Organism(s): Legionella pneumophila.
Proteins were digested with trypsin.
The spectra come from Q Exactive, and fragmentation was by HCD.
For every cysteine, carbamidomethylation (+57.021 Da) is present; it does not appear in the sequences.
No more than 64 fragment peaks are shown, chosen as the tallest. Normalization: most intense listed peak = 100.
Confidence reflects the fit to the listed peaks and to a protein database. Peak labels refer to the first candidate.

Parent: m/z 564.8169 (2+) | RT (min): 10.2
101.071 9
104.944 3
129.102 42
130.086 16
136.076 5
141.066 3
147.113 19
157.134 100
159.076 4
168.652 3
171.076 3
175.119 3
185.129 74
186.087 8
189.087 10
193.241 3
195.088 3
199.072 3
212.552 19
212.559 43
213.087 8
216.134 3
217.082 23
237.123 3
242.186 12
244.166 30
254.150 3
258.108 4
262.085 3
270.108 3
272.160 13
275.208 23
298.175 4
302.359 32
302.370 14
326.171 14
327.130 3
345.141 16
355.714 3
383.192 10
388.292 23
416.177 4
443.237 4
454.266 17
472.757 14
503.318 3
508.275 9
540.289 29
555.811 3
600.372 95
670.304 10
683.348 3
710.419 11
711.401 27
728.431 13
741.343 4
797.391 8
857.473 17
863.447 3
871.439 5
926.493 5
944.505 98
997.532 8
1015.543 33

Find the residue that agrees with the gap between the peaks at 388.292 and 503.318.
The observed gap, 115.026, agrees with the residue mass of aspartate (D), 115.027.

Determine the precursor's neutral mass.
1127.619 Da = 2 × (m/z − 1.00728).

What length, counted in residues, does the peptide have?
The peptide is 10 residues long.

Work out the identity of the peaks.
m/z 101.07: Q immonium
m/z 129.10: y1-H2O+
m/z 130.09: y1-NH3+
m/z 141.07: int AS-H2O
m/z 147.11: y1+
m/z 157.13: a2+
m/z 159.08: int AS
m/z 185.13: b2+
m/z 189.09: int SE-CO
m/z 199.07: int SE-H2O
m/z 213.09: int PD
m/z 217.08: int SE
m/z 242.19: int IK
m/z 244.17: a3+
m/z 254.15: b3-H2O+
m/z 258.11: int EQ
m/z 272.16: b3+
m/z 275.21: y2+
m/z 326.17: int PDI
m/z 327.13: int SEQ-H2O
m/z 345.14: int SEQ
m/z 355.71: y6-H2O++
m/z 383.19: b4-H2O+
m/z 388.29: y3+
m/z 416.18: int ASEQ
m/z 454.27: int PDIK
m/z 472.76: y8++
m/z 503.32: y4+
m/z 508.28: y9++
m/z 555.81: p-H2O++
m/z 600.37: y5+
m/z 710.42: y6-H2O+
m/z 711.40: y6-NH3+
m/z 728.43: y6+
m/z 741.34: b7+
m/z 857.47: y7+
m/z 926.49: y8-H2O+
m/z 944.51: y8+
m/z 997.53: y9-H2O+
m/z 1015.54: y9+

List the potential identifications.
LASEQPDIKK
Confidence: 99%
Other possibilities: n/a

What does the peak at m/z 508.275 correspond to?
The peak at m/z 508.275 is y9++: the last 9 residues (ASEQPDIKK), charge 2+.